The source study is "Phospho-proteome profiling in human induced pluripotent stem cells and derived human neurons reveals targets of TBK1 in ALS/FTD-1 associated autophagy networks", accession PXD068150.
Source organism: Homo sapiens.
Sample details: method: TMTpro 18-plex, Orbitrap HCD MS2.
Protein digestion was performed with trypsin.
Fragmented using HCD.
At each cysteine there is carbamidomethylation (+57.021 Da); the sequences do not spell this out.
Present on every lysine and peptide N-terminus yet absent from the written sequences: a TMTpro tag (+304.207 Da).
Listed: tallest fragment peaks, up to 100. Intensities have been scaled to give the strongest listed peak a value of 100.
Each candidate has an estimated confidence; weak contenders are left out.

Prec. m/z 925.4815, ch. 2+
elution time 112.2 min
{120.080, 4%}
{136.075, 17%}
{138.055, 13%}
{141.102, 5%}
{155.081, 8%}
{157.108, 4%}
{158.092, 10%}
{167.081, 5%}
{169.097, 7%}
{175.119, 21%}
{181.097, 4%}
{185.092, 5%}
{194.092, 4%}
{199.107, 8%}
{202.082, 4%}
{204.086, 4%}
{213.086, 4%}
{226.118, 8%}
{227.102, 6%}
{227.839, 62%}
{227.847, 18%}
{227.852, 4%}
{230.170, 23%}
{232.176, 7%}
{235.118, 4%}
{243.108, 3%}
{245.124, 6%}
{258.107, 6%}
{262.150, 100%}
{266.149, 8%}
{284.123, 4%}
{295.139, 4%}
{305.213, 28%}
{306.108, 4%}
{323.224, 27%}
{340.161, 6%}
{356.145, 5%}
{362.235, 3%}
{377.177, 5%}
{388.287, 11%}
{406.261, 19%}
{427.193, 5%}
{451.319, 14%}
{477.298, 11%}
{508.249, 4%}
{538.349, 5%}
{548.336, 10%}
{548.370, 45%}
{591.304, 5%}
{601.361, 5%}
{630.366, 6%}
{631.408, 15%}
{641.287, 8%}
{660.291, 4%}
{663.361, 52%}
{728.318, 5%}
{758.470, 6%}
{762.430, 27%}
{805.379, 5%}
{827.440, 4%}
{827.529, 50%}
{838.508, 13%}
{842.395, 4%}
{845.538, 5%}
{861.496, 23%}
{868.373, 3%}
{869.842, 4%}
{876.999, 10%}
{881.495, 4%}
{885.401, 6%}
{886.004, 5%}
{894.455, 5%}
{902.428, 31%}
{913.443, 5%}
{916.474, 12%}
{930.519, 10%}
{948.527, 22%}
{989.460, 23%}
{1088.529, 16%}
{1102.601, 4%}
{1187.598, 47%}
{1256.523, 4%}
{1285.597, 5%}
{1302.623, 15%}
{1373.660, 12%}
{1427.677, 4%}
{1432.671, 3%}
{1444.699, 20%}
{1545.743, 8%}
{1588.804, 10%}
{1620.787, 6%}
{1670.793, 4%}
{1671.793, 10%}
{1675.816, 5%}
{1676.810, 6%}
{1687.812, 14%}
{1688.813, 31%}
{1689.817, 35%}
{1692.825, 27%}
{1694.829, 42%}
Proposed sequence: TAADVVSPGANSVDSR (very high, 99%)
PTMs: only the fixed ones
Mass error: -1.0 ppm
Matched intensity: 47%
Bond coverage: 12 of 15
Species: Homo sapiens
Measured neutral mass: 1848.948 Da
Stretches of unproven order: A10-V13
Fragment ions: 155.081 internal-PG, 157.108 y1-H2O, 158.092 y1-NH3, 167.081 internal-SP-H2O, 175.119 y1, 185.092 internal-SP, 202.082 internal-NS, 226.118 internal-PGA, 243.108 internal-GAN, 245.124 y2-NH3, 258.107 internal-AAD, 262.150 y2, 305.213 cleaved tag, 340.161 internal-PGAN, 377.177 y3, 406.261 b1, 427.193 internal-PGANS, 477.298 b2, 548.336 b3, 660.291 y6-NH3, 663.361 b4, 762.430 b5, 805.379 y8, 861.496 b6, 885.401 y9-NH3, 902.428 y9, 916.474 prec-H2O 2+, 930.519 b7-H2O, 948.527 b7, 989.460 y10, 1088.529 y11, 1102.601 b9, 1187.598 y12, 1285.597 y13-NH3, 1302.623 y13, 1373.660 y14, 1427.677 y15-NH3, 1444.699 y15, 1588.804 b14